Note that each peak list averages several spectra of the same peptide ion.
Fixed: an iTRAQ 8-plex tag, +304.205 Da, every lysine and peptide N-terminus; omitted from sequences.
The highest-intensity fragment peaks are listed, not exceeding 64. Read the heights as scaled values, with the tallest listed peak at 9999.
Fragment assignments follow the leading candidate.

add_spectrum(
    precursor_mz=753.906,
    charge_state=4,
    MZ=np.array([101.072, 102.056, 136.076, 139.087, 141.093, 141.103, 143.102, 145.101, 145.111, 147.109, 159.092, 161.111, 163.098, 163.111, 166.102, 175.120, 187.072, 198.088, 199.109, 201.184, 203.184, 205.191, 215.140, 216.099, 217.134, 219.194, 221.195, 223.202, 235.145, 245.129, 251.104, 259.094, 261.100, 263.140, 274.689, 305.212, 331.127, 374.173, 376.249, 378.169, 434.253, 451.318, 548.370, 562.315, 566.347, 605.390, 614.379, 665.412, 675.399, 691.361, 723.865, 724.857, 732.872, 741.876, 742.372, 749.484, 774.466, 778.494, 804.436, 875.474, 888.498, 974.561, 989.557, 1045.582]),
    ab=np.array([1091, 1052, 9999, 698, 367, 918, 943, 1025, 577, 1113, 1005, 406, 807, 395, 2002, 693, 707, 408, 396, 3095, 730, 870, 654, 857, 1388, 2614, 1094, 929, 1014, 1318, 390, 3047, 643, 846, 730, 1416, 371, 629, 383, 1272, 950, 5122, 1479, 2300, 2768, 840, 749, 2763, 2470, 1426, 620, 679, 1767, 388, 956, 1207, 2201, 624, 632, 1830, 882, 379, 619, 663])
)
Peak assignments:
mz,ion
451.32,y1
566.35,y2
665.41,y3
778.49,y4
434.25,b1
562.32,b2
675.40,b3
774.47,b4
888.50,b5
989.56,b6
331.13,int. DNT
378.17,int. YVD
101.07,immonium Q
102.06,immonium E
136.08,immonium Y
305.21,intact tag
Interpretation: EQLVNTYDNTLVYVDYIVDK
Posterior probability: 0.99
Calculated mass: 3011.5953 Da
Share of listed intensity explained: 43%

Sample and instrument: Organism: Escherichia coli. Precursor fragmentation: HCD.